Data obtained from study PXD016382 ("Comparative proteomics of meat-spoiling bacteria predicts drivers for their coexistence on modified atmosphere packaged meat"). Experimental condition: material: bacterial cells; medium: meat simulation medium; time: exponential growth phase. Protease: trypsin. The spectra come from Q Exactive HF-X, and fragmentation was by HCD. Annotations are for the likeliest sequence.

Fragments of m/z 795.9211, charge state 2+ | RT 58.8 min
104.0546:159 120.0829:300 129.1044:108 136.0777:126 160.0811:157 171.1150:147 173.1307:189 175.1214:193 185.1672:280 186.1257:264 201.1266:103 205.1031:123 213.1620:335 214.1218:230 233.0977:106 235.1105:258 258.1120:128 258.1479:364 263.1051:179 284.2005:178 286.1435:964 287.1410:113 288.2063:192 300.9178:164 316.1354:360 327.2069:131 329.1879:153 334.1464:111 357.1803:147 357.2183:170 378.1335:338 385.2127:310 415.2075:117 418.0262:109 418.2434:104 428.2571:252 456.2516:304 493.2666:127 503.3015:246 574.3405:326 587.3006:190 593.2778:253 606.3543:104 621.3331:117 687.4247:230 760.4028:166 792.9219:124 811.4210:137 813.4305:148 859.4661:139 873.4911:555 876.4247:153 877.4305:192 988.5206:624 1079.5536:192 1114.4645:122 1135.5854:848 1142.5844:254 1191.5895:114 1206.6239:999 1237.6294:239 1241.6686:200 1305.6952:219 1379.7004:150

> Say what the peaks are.
- 175.12: y1 +R
- 503.30: y4 +SLQ
- 574.34: y5 +A
- 687.42: y6 +I
- 873.49: y8 +GE
- 988.52: y9 +D
- 1135.59: y10 +F
- 1206.62: y11 +A
- 1305.70: y12 +V
- 286.14: b3 +DGI
- 385.21: b4 +V
- 456.25: b5 +A
- 258.15: a3
- 357.22: a4
- 428.26: a5
- 171.12: internal GI
- 173.13: internal SL-28
- 185.17: internal IV-28
- 201.13: internal SL
- 213.16: internal IV
- 235.11: internal FD-28
- 263.11: internal FD
- 284.20: internal IVA
- 329.19: internal SLQ
- 334.15: internal AFD
- 120.08: imm. F

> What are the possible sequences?
DGIVAFDGEIASLQR
Chance of being right: 0.99

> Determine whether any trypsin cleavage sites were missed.
It has none.

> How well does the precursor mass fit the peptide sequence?
Since the calculated m/z is 795.9097, the error works out to +14.3 ppm.

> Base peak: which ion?
You are looking at y11 at m/z 1206.6239, which corresponds to the last 11 residues (AFDGEIASLQR), charge 1+.